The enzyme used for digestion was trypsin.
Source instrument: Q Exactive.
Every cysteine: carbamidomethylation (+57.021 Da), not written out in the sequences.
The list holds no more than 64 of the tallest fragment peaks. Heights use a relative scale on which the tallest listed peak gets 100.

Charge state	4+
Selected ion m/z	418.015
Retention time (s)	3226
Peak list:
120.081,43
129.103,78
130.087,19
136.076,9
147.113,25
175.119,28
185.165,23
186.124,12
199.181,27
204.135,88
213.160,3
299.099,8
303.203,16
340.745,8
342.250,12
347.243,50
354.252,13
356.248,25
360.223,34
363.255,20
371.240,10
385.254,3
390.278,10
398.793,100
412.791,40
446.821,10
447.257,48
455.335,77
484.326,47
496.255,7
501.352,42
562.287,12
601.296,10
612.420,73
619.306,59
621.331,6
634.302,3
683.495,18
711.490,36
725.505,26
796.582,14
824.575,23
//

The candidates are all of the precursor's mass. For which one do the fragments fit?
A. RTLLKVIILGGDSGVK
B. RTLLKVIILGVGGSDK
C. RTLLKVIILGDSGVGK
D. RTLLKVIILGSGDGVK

Select C (RTLLKVIILGDSGVGK). Matched b and y ion counts: 12 for A, 11 for B, 15 for C and 12 for D.

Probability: 99%
Peak annotations: y1-H2O 129.103, y1-NH3 130.087, y1 147.113, int(VI-CO) 185.165, b3^2 186.124, y2 204.135, int(VI) 213.160, y3 303.203, b6-H2O^2 347.243, b6^2 356.248, y4 360.223, b3 371.240, b7^2 412.791, y5 447.257, b4 484.326, y6 562.287, y7-H2O 601.296, b5 612.420, y7 619.306, a6 683.495, b6 711.490, a7 796.582, b7 824.575